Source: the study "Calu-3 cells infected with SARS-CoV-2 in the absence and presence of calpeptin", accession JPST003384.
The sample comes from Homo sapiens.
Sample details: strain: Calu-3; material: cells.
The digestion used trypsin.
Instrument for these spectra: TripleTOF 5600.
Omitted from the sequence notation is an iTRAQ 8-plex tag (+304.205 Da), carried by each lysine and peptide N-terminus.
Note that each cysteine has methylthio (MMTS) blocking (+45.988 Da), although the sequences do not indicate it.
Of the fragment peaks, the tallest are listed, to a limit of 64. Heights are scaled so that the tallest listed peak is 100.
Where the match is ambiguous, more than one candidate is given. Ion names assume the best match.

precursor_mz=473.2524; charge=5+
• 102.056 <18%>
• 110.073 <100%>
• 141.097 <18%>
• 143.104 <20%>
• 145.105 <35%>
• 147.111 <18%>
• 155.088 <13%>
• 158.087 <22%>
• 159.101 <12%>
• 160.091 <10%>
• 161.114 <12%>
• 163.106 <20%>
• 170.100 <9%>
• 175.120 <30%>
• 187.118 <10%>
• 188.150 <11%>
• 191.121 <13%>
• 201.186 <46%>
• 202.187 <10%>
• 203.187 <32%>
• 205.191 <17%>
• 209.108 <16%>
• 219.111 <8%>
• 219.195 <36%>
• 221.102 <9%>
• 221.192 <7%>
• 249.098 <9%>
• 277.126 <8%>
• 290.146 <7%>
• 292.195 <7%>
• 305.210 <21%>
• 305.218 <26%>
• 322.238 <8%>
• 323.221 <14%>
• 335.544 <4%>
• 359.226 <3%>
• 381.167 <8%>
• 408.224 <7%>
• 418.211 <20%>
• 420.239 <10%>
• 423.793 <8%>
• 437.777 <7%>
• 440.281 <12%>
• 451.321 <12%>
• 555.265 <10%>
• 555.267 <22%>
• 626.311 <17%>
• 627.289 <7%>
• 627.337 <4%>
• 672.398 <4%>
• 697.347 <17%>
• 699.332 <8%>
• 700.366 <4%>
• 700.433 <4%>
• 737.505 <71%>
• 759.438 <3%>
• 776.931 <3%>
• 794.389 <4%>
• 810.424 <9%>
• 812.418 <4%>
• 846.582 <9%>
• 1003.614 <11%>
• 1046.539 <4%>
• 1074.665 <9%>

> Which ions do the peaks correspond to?
* 175.120 = y(1)
* 290.146 = y(2)
* 418.211 = y(3)
* 555.265 = y(4)
* 626.311 = y(5)
* 697.347 = y(6)
* 810.424 = y(7)
* 737.505 = b(1)
* 292.195 = b(2)^3
* 1003.614 = b(3)
* 1074.665 = b(4)
* 846.582 = a(2)
* 102.056 = E immonium
* 110.073 = H immonium

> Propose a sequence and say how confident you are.
KHEAFESDLAAHQDR (prob. 99%)